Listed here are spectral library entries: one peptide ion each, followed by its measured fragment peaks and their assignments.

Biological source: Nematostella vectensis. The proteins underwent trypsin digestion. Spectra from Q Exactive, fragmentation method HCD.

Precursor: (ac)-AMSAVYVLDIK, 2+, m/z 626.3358
BEGIN PEAKS
1007.573=16 "y9"
920.543=13 "y8"
887.729=3
849.510=28 "y7"
750.443=42 "y6"
748.380=5
602.318=4
590.313=4
587.376=13 "y5"
580.253=5
511.248=3
502.234=13 "b5"
491.247=12 "internal YVLD"
488.308=12 "y4"
467.160=3
459.555=3
421.207=3 "internal SAVY"
403.164=12 "b4"
400.217=4
385.154=45 "b4-H2O"
375.222=12 "y3"
362.199=3
357.169=3
332.126=6 "b3"
328.185=4 "internal VLD"
314.117=62 "b3-H2O"
299.749=3
294.900=3
272.106=4
263.139=12 "internal VY"
262.117=3
260.197=29 "y2"
253.039=4
246.093=5
245.095=23 "b2"
235.143=4 "internal VY-CO"
231.097=4
215.139=4
211.991=3
201.124=4
201.086=4
201.069=11
199.180=4
187.144=10
179.205=3
175.118=4
175.053=4
169.097=5
159.092=3
159.077=3 "internal SA"
147.113=16 "y1"
143.118=5
136.076=27 "imm Y"
130.086=5 "y1-NH3"
129.102=23 "y1-H2O"
121.472=3
120.081=30
111.954=3
110.072=14
104.053=100 "imm M"
102.055=5
101.071=5
97.936=14
END PEAKS
Match confidence: very strong

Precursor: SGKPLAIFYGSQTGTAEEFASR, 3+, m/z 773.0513
BEGIN PEAKS
2332.460=10
1341.588=12
1340.605=11 "y13"
1322.621=15
1068.497=92 "y10"
1055.573=11
1053.576=75
1050.499=10
1014.477=11
977.557=13 "b9"
967.444=100 "y9"
949.422=10
939.399=16
911.431=15 "y8 isotope"
910.428=15 "y8"
855.407=10
814.479=45 "b8"
809.379=56 "y7"
784.939=9
738.342=52 "y6"
705.391=17
690.324=10
668.429=13
667.413=50 "b7"
659.810=17
659.300=33
610.774=15
610.529=9
609.302=38 "y5"
589.772=10 "y11-H2O^2"
554.330=18 "b6"
542.338=10 "internal PLAIF"
493.245=10
480.258=35 "y4"
395.268=12 "internal PLAI"
371.140=9
368.160=9 "internal FYG"
283.143=15
282.181=19 "internal PLA"
280.051=10
267.149=16
262.150=16 "y2"
244.166=36
211.144=12 "internal PL"
210.027=8
186.799=8
186.124=9 "internal GK"
175.119=33 "y1"
END PEAKS
Match confidence: very strong